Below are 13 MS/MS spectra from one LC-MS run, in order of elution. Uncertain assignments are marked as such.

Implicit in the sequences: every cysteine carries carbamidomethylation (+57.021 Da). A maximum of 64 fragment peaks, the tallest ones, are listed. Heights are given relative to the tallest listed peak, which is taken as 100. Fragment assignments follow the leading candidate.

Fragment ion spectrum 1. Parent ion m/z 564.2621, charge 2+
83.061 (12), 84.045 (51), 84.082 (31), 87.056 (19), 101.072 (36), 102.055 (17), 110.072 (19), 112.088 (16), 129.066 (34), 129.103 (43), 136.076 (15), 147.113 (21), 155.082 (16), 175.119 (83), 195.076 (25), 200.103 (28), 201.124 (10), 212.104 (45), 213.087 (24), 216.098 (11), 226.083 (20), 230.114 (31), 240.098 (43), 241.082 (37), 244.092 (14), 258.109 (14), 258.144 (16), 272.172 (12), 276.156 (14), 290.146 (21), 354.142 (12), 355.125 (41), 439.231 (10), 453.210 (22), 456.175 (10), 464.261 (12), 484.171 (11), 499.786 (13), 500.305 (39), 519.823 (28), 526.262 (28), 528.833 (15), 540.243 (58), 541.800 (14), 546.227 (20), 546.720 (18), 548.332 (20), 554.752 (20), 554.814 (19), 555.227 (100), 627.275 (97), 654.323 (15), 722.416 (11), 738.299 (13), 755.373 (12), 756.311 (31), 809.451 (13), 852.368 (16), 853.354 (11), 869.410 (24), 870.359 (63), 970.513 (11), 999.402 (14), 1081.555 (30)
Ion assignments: y1 175.119 | y3 439.231 | y4 526.262 | y5 654.323 | y6 755.373 | y7 869.410 | b2 258.109 | b2-H2O 240.098 | b2-NH3 241.082 | b3-H2O 354.142 | b3-NH3 355.125 | b4-NH3 456.175 | a1 101.072 | a2 230.114 | parent-H2O++ 554.752 | E-H2O immonium 84.045 | N immonium 87.056 | E immonium 102.055 | R-NH3 immonium 112.088 | Y immonium 136.076
Putative peptide: QENTQSTYR with an M+1 precursor (confident)
Formula: C45H71N15O19; Bonds covered: 6 of 8; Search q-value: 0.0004; Neutral mass: 1126.510 Da (M+1 peak)

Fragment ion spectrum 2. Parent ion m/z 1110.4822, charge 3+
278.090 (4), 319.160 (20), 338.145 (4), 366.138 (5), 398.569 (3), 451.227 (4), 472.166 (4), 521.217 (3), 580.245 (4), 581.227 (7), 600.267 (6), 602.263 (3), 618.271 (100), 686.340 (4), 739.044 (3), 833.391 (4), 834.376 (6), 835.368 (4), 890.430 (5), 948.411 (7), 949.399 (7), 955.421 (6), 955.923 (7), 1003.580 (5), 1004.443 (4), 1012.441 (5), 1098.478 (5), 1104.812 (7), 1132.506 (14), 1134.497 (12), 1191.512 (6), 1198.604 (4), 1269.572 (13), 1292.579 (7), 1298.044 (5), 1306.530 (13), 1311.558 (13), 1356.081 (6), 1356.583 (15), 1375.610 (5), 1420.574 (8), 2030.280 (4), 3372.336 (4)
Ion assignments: y3 319.160 | y5 521.217 | y6 618.271 | y10 1004.443 | y12 1132.506 | y13 1269.572 | y20++ 955.421 | y21++ 1012.441 | y23++ 1098.478 | y27++ 1298.044 | b3 338.145 | b5 581.227 | b8 834.376 | b9 949.399 | b11 1134.497 | b12 1191.512 | b13 1306.530 | b14 1420.574 | b28++ 1356.583 | y6-H2O 600.267 | parent-NH3+++ 1104.812 | internal PSDGD 472.166 | y20++ isotope 955.923
Putative peptide: HAEQN(deam)GPVDGQGDNPGSQAAEHGADTAVPSDGDK (likely); else HAEQNGPVDGQ(deam)GDNPGSQAAEHGADTAVPSDGDK (unlikely)
Too few site-determining ions to place the modification firmly.
Neutral mass: 3328.425 Da

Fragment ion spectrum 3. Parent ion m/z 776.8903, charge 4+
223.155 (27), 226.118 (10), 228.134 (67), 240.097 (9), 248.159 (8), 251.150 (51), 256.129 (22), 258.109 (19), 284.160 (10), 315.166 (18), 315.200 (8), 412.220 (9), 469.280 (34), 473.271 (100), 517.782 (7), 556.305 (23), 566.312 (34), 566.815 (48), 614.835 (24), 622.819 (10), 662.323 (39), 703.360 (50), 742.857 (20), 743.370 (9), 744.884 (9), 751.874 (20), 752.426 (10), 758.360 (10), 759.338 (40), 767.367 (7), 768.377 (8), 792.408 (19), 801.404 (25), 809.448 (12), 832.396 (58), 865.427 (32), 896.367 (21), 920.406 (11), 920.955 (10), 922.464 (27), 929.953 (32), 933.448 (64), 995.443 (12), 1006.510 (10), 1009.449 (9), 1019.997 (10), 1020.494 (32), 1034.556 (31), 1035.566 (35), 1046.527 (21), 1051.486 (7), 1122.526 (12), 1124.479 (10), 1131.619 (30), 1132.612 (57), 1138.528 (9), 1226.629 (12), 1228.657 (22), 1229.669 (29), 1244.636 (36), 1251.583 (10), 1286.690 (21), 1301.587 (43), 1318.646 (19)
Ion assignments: y2 248.159 | y4 473.271 | y6 703.360 | y7 832.396 | y8 933.448 | y9 1046.527 | y11 1244.636 | y11++ 622.819 | b12 1318.646 | b14++ 751.874 | b15++ 801.404 | b16++ 865.427 | b17++ 929.953 | y4-H2O++ 228.134 | y11-H2O 1226.629 | b3-H2O 284.160 | b14-H2O++ 742.857 | b17-H2O++ 920.955 | b19-H2O++ 1019.997 | b19-NH3++ 1020.494 | internal PQ 226.118 | internal QE-H2O 240.097 | internal SAP 256.129 | internal QE 258.109 | internal SVQ 315.166 | internal PSVQ 412.220
Putative peptide: VTTDQEKKETSAPSVQEPTLTETEPQTK with an M+2 precursor (probable)
Formula: C130H216N34O53; Bonds covered: 11 of 27; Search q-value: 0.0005; Neutral mass: 3103.532 Da (M+2 peak)

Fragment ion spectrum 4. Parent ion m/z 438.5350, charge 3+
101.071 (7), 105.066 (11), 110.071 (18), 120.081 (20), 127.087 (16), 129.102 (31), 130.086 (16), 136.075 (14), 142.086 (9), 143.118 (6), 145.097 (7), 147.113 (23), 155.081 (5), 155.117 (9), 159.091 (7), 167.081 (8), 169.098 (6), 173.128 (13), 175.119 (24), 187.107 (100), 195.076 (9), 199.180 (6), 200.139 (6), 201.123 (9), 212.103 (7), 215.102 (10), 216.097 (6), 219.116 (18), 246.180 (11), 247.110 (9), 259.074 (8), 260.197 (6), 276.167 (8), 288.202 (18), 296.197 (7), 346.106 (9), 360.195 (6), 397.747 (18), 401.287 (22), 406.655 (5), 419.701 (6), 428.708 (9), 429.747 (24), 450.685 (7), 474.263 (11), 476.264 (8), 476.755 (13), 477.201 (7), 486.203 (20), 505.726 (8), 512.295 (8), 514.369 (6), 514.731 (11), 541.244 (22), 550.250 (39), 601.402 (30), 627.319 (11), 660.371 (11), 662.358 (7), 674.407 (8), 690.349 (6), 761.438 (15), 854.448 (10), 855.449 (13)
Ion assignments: y1 147.113 | y2 260.197 | y8++ 428.708 | y10++ 514.731 | y11++ 550.250 | b2 215.102 | y1-H2O 129.102 | y1-NH3 130.086 | y8-H2O++ 419.701 | y10-H2O++ 505.726 | y11-H2O++ 541.244 | a2 187.107
Putative peptide: DVAGDASESALLK and a calcium ion in place of two protons (+37.947 Da), position not fixed by the fragments (possible)
Neutral mass: 1312.583 Da

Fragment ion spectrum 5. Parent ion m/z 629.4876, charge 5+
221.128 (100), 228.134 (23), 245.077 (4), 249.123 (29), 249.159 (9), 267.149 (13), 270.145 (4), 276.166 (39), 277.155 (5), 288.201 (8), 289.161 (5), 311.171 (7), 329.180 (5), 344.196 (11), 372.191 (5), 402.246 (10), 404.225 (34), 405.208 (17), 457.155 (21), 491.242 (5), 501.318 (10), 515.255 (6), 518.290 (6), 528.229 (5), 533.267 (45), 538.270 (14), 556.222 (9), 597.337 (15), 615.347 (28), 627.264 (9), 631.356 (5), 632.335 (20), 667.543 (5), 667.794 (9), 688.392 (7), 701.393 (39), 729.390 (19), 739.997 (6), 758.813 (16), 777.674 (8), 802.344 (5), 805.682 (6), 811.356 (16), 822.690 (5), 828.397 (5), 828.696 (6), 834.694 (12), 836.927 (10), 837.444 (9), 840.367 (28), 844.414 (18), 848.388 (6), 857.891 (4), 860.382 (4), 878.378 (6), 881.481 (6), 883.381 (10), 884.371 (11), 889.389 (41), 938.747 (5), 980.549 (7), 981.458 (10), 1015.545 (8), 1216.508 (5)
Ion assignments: y2 276.166 | y3 405.208 | y4 518.290 | y5 615.347 | y6 729.390 | y7 844.414 | y8 981.458 | y8++ 491.242 | y25+++ 938.747 | y5-H2O 597.337 | y14-H2O++ 840.367
Putative peptide: VDNSSLTGESEPQTRSPDCTHDNPLETR with an M+1 precursor (probable)
Formula: C125H200N40O53S; Bonds covered: 8 of 27; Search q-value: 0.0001; Neutral mass: 3142.402 Da (M+1 peak)

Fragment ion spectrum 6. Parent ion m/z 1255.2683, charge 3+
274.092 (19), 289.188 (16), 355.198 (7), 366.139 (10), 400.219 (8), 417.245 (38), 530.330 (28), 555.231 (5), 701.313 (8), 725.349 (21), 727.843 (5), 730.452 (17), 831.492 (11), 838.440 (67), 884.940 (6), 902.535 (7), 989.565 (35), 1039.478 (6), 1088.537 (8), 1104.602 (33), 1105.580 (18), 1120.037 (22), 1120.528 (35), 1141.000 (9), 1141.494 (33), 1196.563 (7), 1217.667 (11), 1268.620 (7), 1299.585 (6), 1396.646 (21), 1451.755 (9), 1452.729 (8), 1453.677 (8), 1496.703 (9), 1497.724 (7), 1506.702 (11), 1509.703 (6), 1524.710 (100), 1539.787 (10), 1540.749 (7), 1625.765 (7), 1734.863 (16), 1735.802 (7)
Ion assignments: y3 289.188 | y4 417.245 | y5 530.330 | y7 730.452 | y8 831.492 | y9 902.535 | y10 989.565 | y11 1104.602 | y12 1217.667 | y14 1451.755 | y23++ 1120.037 | b4 400.219 | b7 725.349 | b8 838.440 | b11 1196.563 | b13 1396.646 | b14 1453.677 | b15 1524.710 | b17 1734.863 | b15-H2O 1506.702 | internal PIGS 355.198
Putative peptide: ASQLSTHLPTCAEGAPIGSGSSDSSM(ox)LDSATSLIQAAK with an M+1 precursor (probable)
Formula: C154H256N44O61S2; Bonds covered: 18 of 37; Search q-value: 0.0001; Neutral mass: 3762.783 Da (M+1 peak)

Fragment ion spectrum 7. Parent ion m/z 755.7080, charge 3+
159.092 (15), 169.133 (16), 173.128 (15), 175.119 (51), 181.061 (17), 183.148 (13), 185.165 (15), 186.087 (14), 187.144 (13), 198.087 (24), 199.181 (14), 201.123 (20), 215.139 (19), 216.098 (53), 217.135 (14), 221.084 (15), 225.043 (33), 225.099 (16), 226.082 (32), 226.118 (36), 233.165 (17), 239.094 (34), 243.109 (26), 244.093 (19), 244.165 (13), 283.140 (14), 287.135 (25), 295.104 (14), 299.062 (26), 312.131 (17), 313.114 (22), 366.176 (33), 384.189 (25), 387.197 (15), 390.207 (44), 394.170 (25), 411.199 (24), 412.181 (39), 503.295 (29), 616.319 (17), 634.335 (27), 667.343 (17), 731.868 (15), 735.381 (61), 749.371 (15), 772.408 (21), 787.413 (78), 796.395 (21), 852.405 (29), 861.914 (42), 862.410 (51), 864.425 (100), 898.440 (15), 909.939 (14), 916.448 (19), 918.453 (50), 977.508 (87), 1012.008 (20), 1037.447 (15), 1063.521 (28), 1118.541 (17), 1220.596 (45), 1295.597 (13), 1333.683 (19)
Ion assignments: y1 175.119 | y4 390.207 | y5 503.295 | y6 634.335 | y7 735.381 | y8 864.425 | y9 977.508 | y12 1333.683 | y12++ 667.343 | y13++ 731.868 | y14++ 796.395 | y15++ 861.914 | y16++ 918.453 | b2 243.109 | y6-H2O 616.319 | y16-NH3++ 909.939 | b2-H2O 225.099 | b2-NH3 226.082 | b3-H2O 312.131 | b3-NH3 313.114 | b4-H2O 411.199 | b4-NH3 412.181 | parent-H2O+++ 749.371 | internal GSA-H2O 198.087 | internal GSA 216.098 | internal EN 244.093 | y15++ isotope 862.410
Putative peptide: QNSVLMEENNKLETMLGSAR with an M+1 precursor (confident)
Formula: C92H158N28O34S2; Bonds covered: 13 of 19; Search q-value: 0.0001; Neutral mass: 2264.102 Da (M+1 peak)

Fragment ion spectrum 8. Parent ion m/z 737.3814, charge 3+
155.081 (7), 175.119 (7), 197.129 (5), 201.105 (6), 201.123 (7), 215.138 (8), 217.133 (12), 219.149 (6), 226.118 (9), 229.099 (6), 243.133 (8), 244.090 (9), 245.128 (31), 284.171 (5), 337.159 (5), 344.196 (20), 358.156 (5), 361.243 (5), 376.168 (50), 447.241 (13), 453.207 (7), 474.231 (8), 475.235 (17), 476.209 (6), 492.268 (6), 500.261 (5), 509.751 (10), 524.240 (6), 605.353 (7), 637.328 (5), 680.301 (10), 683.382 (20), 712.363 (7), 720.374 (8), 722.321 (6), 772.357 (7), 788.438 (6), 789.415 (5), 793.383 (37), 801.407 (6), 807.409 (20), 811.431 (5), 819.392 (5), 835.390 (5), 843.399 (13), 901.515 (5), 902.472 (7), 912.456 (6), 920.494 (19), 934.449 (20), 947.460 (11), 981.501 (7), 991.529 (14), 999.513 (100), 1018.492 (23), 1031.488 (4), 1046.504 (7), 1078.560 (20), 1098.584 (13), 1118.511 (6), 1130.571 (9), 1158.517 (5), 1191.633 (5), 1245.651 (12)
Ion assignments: nothing assigned
Putative peptide: no reliable match
Neutral mass: 2209.122 Da

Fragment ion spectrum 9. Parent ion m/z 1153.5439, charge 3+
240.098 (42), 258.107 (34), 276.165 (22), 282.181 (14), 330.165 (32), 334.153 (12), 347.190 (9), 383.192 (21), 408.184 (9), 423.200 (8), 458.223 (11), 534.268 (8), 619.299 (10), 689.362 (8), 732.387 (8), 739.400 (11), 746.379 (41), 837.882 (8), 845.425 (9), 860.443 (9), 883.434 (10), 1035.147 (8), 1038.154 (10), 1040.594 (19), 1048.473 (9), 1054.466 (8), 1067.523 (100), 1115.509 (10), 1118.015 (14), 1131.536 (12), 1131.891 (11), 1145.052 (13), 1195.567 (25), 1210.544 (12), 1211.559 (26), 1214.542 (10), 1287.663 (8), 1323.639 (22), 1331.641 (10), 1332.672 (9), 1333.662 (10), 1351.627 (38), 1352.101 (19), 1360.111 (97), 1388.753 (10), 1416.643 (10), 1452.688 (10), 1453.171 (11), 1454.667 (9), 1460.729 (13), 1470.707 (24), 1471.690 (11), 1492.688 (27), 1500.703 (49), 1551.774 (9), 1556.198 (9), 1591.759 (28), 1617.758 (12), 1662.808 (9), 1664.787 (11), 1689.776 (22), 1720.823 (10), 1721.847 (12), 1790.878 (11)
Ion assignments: y2 276.165 | y6 689.362 | y7 746.379 | y8 883.434 | y10 1067.523 | y10++ 534.268 | y11 1195.567 | y12 1323.639 | y13 1470.707 | y14 1617.758 | y21++ 1210.544 | y24++ 1360.111 | y25++ 1416.643 | y27++ 1500.703 | b3 330.165 | b4 458.223 | b7 739.400 | y13-H2O 1452.688 | y28-NH3++ 1556.198 | b15-H2O 1664.787 | internal EQ-H2O 240.098 | internal EQ 258.107 | internal PAL 282.181 | internal FFQ 423.200
Putative peptide: SIEQPALPSDWSEQNSAFFQQPSHGGNLETR with an M+1 precursor (probable)
Formula: C150H221N43O52; Bonds covered: 14 of 30; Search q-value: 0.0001; Neutral mass: 3457.610 Da (M+1 peak)

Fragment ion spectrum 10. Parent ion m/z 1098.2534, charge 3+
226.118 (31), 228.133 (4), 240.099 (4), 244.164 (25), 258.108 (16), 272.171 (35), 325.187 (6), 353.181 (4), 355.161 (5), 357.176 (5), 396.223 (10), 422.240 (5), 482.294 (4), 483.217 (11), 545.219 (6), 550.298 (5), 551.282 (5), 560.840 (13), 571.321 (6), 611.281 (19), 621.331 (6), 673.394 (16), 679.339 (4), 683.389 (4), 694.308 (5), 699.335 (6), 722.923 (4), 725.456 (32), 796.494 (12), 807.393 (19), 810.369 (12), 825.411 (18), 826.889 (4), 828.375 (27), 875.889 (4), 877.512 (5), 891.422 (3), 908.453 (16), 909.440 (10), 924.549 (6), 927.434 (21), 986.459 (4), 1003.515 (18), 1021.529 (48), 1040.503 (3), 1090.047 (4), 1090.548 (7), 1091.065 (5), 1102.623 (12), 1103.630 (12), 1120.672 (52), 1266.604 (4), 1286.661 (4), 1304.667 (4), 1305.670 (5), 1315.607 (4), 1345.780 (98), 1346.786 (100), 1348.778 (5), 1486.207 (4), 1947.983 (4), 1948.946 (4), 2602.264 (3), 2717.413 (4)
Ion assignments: y2 244.164 | y7 725.456 | y8 796.494 | y9 924.549 | y11 1120.672 | y11++ 560.840 | y13 1345.780 | y13++ 673.394 | y14++ 722.923 | b4 422.240 | b5 551.282 | b6 679.339 | b7 807.393 | b8 908.453 | b9 1021.529 | b12 1304.667 | b18 1947.983 | y11-NH3 1103.630 | b8-NH3 891.422 | b9-H2O 1003.515 | b12-H2O 1286.661 | internal PQ 226.118 | internal VQ 228.133 | internal QE-H2O 240.099 | internal QE 258.108 | internal VPQ 325.187 | internal PQE 355.161 | internal QEV 357.176 | internal PVQA 396.223 | internal PASLL 482.294 | internal PQEQ 483.217 | internal PQPVQ 550.298 | internal PQEQQ 611.281 | internal PQPVQA 621.331 | b12 isotope 1305.670 | y13 isotope 1346.786
Putative peptide: PVPQEQQTLPSVSAEQEVPQPVQAPASLLPK (probable)
Formula: C146H238N38O48; Bonds covered: 14 of 30; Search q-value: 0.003; Neutral mass: 3291.738 Da

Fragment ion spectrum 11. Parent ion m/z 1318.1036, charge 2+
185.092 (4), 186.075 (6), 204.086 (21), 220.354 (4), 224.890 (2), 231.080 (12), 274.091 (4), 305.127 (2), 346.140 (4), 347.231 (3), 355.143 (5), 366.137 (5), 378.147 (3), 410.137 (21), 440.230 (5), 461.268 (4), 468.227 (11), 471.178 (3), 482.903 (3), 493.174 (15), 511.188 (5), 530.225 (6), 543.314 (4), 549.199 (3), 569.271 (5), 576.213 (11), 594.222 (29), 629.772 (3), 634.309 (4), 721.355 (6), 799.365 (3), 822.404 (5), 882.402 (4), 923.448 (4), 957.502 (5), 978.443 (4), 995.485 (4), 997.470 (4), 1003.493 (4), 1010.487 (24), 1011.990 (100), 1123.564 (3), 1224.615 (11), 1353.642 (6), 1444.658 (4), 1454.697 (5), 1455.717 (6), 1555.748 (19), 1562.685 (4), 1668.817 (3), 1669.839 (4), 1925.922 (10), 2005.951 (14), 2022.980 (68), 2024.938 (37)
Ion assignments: y3 347.231 | y4 461.268 | y6 721.355 | y7 822.404 | y8 923.448 | y9 1010.487 | y10 1123.564 | y11 1224.615 | y12 1353.642 | y13 1454.697 | y14 1555.748 | y15 1668.817 | y17 1925.922 | y18 2022.980 | y18++ 1011.990 | b3 410.137 | b4 511.188 | y18-NH3 2005.951 | y18-NH3++ 1003.493 | b3-CH4SO 346.140 | b4-H2O 493.174 | b5-H2O 594.222 | internal PPC 355.143 | internal PPCI 468.227
Putative peptide: DFM(ox)TTPPCITTETISTTMENSLK with an M+1 precursor (confident)
Formula: C110H180N26O42S3; Bonds covered: 16 of 22; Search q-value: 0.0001; Neutral mass: 2634.193 Da (M+1 peak)

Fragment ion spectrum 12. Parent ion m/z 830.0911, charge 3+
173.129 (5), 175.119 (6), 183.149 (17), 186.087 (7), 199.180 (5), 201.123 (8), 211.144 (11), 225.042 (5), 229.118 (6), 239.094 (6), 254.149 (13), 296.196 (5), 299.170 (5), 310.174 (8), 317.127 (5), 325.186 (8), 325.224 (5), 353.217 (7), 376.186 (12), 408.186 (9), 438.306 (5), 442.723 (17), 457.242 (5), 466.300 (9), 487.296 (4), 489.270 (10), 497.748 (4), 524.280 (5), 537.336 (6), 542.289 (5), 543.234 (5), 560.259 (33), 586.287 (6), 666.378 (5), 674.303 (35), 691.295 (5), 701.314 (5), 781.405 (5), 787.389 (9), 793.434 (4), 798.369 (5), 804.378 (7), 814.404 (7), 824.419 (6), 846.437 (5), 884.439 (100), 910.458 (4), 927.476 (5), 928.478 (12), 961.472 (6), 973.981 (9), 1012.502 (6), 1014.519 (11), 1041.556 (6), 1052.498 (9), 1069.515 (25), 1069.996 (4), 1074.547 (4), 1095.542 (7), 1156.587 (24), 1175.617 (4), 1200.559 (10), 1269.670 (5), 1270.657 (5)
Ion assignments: y2 310.174 | y3 457.242 | y4 586.287 | y5 701.314 | y6 814.404 | y7 927.476 | y8 1014.519 | y16++ 973.981 | y19++ 1095.542 | b2 186.087 | b3 299.170 | b6 542.289 | y7-NH3 910.458 | b6-H2O 524.280 | parent-NH3+++ 824.419
Putative peptide: QGLSGVPILSEEELSLLDEFYK plus a sodium ion in place of a proton (+21.982 Da), site not determined (possible)
Neutral mass: 2487.251 Da

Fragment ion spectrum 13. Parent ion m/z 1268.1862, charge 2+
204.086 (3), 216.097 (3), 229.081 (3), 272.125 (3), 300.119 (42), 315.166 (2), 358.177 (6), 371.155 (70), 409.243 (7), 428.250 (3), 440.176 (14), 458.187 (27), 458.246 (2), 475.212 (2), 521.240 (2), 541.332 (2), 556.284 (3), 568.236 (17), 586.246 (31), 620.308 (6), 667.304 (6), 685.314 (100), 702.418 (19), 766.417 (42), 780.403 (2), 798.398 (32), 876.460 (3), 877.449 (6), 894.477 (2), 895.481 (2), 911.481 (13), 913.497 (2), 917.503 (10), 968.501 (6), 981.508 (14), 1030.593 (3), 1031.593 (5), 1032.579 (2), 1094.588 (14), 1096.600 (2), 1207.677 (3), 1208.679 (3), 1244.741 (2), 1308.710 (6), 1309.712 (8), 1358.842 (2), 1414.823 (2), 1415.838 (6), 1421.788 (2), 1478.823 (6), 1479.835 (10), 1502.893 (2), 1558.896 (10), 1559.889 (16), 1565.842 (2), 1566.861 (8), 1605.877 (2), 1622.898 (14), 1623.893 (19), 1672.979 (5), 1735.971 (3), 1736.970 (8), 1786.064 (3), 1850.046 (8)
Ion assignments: nothing assigned
Putative peptide: no peptide assigned
Neutral mass: 2534.358 Da

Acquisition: Species: Mus musculus. Sample conditions: material: whole brain; genotype: microglia-specific Grb2 knockout (Cx3cr1-Cre Grb2 fl/fl); health: hydrocephalus. Proteins were digested with trypsin. The mass spectrometer used was Q Exactive Plus, with HCD as the fragmentation method.